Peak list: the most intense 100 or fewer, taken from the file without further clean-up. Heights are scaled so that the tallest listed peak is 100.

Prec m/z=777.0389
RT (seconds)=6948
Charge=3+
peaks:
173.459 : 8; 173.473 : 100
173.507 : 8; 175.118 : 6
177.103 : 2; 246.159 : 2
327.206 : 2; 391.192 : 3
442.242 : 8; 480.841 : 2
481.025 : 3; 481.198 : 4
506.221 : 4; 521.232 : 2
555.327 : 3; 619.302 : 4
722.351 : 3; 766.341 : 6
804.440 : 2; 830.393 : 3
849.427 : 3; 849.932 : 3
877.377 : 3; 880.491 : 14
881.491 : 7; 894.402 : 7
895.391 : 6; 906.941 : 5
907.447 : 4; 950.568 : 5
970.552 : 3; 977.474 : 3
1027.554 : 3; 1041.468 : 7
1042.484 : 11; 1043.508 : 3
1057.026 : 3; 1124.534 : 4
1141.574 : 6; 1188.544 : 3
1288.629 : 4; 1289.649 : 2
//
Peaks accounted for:
175.118,y1
391.192,y3
506.221,y4
619.302,y5
766.341,y6
894.402,y7
1041.468,y8
521.232,y8(2+)
1188.544,y9
1141.574,b10
1288.629,b11
877.377,y7-NH3
977.474,y8-CH4SO
1124.534,b10-NH3
Proposed sequence: LKDVDNLEDVFFQM(+15.99)LDESR
Certainty: strong
PTMs: oxidation on M14
Elemental formula: C101H157N25O36S
Theoretical neutral mass: 2328.0944 Da
Mass error: +0.2 ppm
Bonds covered: 8 of 18
Neutral mass: 2328.095 Da

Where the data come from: Species: Sus scrofa. Sample conditions: material: small intestinal submucosa; treatment: decellularized (commercial). Proteolysis: trypsin. The measurements were made on Orbitrap Fusion.